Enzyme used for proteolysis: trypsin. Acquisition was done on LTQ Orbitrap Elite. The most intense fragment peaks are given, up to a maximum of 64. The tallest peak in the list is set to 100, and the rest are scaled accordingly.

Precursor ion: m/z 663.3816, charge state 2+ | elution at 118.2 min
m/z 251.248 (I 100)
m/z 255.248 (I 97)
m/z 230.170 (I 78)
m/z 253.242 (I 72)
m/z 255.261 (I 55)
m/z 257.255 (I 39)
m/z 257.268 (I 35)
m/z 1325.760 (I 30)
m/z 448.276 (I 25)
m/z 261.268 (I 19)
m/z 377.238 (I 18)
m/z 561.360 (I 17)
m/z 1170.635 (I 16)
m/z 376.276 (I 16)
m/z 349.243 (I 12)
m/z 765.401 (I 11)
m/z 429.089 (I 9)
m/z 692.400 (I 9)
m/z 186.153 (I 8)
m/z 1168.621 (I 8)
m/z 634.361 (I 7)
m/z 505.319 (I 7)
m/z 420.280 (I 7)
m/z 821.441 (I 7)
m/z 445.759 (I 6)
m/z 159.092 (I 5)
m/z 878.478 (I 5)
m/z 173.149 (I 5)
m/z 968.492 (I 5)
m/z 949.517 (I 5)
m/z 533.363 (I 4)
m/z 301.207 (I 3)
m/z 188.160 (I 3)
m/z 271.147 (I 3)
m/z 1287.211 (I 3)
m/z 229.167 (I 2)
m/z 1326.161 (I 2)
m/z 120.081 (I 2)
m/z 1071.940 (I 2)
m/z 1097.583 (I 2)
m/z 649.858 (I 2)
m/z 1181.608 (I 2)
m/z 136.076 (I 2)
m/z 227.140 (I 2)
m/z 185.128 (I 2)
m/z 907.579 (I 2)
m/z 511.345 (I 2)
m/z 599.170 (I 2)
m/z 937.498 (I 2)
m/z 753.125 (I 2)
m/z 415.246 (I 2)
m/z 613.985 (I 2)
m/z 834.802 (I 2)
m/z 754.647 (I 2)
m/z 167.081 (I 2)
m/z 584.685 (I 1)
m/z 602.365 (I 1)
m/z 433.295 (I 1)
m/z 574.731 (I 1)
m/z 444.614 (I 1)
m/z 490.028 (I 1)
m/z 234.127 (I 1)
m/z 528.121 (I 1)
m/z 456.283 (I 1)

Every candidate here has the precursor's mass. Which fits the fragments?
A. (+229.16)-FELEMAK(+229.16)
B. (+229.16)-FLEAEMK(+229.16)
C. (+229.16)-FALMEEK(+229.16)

C, peptide (+229.16)-FALMEEK(+229.16).

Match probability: 0.99
Peak identities:
| m/z | ion |
|---|---|
| 120.081 | imm(F) |
| 230.170 | tag ion |
| 349.243 | a1+ |
| 376.276 | y1+ |
| 377.238 | b1+ |
| 420.280 | a2+ |
| 448.276 | b2+ |
| 505.319 | y2+ |
| 533.363 | a3+ |
| 561.360 | b3+ |
| 634.361 | y3+ |
| 692.400 | b4+ |
| 765.401 | y4+ |
| 821.441 | b5+ |
| 878.478 | y5+ |
| 949.517 | y6+ |
| 1325.760 | prec+ |